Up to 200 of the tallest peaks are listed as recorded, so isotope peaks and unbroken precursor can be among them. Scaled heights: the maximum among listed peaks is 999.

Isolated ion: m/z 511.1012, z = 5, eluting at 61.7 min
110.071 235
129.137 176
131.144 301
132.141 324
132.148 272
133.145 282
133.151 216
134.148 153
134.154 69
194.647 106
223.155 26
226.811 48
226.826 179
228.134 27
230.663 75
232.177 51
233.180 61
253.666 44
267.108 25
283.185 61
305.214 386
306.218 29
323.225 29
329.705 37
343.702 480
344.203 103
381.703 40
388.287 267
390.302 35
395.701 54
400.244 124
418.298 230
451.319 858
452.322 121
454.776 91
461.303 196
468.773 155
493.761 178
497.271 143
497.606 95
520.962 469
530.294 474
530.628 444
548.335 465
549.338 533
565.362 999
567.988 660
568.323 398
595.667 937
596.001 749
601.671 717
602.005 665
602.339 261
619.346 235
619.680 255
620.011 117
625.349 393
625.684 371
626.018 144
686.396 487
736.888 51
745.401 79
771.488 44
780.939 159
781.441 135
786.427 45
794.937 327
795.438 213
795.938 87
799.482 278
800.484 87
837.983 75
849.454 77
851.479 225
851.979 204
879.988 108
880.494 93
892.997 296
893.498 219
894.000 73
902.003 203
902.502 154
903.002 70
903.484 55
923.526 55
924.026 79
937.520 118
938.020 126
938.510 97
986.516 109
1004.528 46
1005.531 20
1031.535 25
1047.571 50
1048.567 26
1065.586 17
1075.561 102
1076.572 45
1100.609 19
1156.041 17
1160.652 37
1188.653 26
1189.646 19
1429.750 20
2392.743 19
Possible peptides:
- (tmtpro)-LMHIHENRPGVLTALNK(tmtpro) (confidence 99%)
Chemical formula: C101[13C]14H193N29[15N]4O29S
Theoretical neutral mass: 2550.4714 Da
Error: -0.7 ppm
Intensity explained: 72%
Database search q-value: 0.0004
Neutral mass: 2550.470 Da
Order not shown by the fragments: N7-G10
Peak labels:
565.362: y2
451.319: y1
601.671: b13+++
602.005: b13+++ 13C
567.988: b12+++
549.338: b2
686.396: b3
343.702: b3++
530.294: b11+++
548.335: y2-NH3
530.628: b11+++ 13C
568.323: b12+++ 13C
625.349: b14+++
305.214: cleaved tag
625.684: b14+++ 13C
794.937: b11++
132.141: tag reporter
131.144: tag reporter
892.997: b13-H2O++
133.145: tag reporter
799.482: b4
132.148: tag reporter
602.339: b13+++ 13C2
110.071: immonium H
418.298: b1
851.479: b12++
893.498: b13-H2O++ 13C
133.151: tag reporter
795.438: b11++ 13C
851.979: b12++ 13C
902.003: b13++
129.137: tag reporter
468.773: b5++
902.502: b13++ 13C
134.148: tag reporter
626.018: b14+++ 13C2
497.271: b10+++
938.020: b14++ 13C
400.244: b4++
452.322: y1 13C
937.520: b14++
344.203: b3++ 13C
497.606: b10+++ 13C
795.938: b11++ 13C2
800.484: b4 13C
745.401: b10++
894.000: b13-H2O++ 13C2
903.002: b13++ 13C2
134.154: tag reporter
283.185: y2++
736.888: b10-NH3++
1047.571: b6-H2O
786.427: b11-NH3++
771.488: a4
390.302: a1
306.218: cleaved tag 13C
228.134: internal LN
1048.567: b6-H2O 13C
267.108: internal HE
1065.586: b6

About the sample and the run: The proteins underwent trypsin digestion. The mass spectrometer used for acquisition was Orbitrap Fusion Lumos.